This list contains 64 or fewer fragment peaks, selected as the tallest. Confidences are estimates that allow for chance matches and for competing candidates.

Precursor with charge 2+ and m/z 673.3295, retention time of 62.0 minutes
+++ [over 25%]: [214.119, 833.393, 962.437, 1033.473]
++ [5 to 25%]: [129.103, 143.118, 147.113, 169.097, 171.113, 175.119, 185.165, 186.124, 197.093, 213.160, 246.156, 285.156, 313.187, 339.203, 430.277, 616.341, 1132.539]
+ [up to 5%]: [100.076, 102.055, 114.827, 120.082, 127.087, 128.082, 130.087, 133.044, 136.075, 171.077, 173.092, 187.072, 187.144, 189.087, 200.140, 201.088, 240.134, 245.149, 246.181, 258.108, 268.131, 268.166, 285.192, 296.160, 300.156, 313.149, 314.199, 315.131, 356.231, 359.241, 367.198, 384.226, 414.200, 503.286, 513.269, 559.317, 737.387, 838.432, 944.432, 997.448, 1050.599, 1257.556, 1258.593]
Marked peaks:
y1+ +R	175.119
y2+ +A	246.156
y3+ +L	359.241
y4+ +A	430.277
y5+ +E	559.317
y6+ +G	616.341
y8+ +C[Carbamidomethyl]G	833.393
y9+ +E	962.437
y10+ +A	1033.473
y11+ +V	1132.539
b2+ +VN	214.119
b3+ +V	313.187
b4+ +A	384.226
b5+ +E	513.269
y9-H2O+	944.432
b2-NH3+	197.093
b3-NH3+	296.160
b4-NH3+	367.198
a2+	186.124
a3+	285.192
a4+	356.231
internal-VA-CO	143.118
internal-VA	171.113
internal-AE-CO	173.092
internal-GE	187.072
internal-AE	201.088
internal-GEA	258.108
internal-NVA	285.156
internal-VAE	300.156
internal-GGEA	315.131
internal-NVAE	414.200
imm(E)	102.055
imm(C(cam))	133.044
Best candidate: VNVAEC[Carbamidomethyl]GGEALAR
ID confidence: confident, 99%
Mass error: -0.9 ppm
Order taken from the database: V1-N2, C6-G7

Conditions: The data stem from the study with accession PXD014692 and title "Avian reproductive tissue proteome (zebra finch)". Sample origin: Taeniopygia guttata. Experimental condition: run type: fraction series; extract: RIPA buffer protein extract, SDS-PAGE in-gel tryptic digest. For digestion, trypsin was used. Recorded with HCD fragmentation (instrument: Q Exactive).